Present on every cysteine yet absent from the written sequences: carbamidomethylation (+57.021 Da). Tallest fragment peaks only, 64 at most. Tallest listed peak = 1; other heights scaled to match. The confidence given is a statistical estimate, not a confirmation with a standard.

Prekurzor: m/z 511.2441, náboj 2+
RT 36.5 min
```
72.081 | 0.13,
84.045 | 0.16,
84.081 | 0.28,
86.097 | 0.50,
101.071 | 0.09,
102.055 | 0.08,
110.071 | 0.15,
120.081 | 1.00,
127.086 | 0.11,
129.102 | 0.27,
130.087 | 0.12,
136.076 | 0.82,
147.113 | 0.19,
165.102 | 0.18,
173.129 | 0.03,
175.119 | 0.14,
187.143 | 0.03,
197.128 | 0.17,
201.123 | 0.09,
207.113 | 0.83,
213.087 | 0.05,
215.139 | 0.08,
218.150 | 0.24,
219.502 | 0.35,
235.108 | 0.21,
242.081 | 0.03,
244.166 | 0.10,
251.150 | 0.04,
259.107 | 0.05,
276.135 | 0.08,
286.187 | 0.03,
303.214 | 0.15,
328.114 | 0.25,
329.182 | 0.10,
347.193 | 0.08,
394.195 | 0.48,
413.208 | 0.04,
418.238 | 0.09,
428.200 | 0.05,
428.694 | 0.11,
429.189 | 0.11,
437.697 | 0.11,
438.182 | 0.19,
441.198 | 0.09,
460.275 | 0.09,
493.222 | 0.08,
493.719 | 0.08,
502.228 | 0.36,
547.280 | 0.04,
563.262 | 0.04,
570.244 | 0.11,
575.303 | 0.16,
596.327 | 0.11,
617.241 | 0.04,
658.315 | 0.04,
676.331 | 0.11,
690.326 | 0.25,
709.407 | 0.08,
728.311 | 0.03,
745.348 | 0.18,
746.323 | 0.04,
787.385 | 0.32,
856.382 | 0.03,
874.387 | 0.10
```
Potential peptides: {"YAPDDIEAK": "99%"}
Mods: none; Share of listed intensity explained: 54%; Cleavages seen: 7 of 8; Protein match: long-chain-fatty-acid--CoA ligase (Acsl, A0A0B4KFE4); Location: 60-68; Organism: Drosophila melanogaster; Order not shown by the fragments: Y1-A2
Peak assignments: 84.045 is immonium E-H2O | 84.081 is immonium K-NH3 | 86.097 is immonium L/I | 102.055 is immonium E | 129.102 is y1-H2O | 130.087 is y1-NH3 | 136.076 is immonium Y | 147.113 is y1 | 201.123 is y2-NH3 | 207.113 is a2 | 213.087 is int PD | 218.150 is y2 | 235.108 is b2 | 328.114 is int PDD | 329.182 is y3-H2O | 347.193 is y3 | 394.195 is y7^2+ | 441.198 is int PDDI | 460.275 is y4 | 570.244 is int PDDIE | 575.303 is y5 | 690.326 is y6 | 787.385 is y7

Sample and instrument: This one is from Drosophila melanogaster. The digest was prepared with trypsin. Instrument: Q Exactive HF, HCD.